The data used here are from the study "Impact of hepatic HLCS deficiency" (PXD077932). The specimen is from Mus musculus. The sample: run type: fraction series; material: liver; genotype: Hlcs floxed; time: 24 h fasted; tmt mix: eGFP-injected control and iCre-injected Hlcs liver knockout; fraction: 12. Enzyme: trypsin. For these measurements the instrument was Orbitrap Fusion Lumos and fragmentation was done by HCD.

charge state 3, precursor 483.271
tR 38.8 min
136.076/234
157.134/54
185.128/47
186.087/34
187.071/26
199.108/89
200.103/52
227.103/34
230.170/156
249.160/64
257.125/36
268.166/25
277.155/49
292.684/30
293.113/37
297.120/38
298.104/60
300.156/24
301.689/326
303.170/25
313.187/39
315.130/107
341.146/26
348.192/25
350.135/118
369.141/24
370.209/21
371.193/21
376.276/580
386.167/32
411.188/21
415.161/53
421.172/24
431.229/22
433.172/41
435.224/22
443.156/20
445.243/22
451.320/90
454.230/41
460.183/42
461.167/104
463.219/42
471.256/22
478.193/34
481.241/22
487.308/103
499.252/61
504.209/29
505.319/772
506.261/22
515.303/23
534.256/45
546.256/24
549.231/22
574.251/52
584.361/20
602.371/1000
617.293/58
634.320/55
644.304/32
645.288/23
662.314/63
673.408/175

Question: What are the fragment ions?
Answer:
y3	602.371
y2	505.319
y1	376.276
y3²⁺	301.689
immonium Y	136.076
y4	673.408
cleaved tag	230.170
internal GEY	350.135
internal QGE	315.130
y2-H2O	487.308
internal PE-CO	199.108
internal YI-CO	249.160
b6	662.314
b5	499.252
a6	634.320
a2	157.134
internal AQ	200.103
internal YI	277.155
b2	185.128
internal GEYI	463.219
b3	313.187
internal QGE-H2O	297.120
internal EY	293.113
internal AQG	257.125
internal QG	186.087
internal PE	227.103
internal QGEY	478.193
internal AQGE	386.167
b6-H2O	644.304
y3-H2O²⁺	292.684
internal GE	187.071
internal YIA	348.192
b6-NH3	645.288
a5	471.256
b5-H2O	481.241
internal YIAP	445.243
b4	370.209
y3-H2O	584.361

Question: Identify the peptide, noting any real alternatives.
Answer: LAQGEYIAPEK(tmt), probability 0.99

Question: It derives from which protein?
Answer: Long-chain-fatty-acid--CoA ligase 1 (Acsl1, P41216), residues 563 to 573; number of other genes with the same peptide: 1.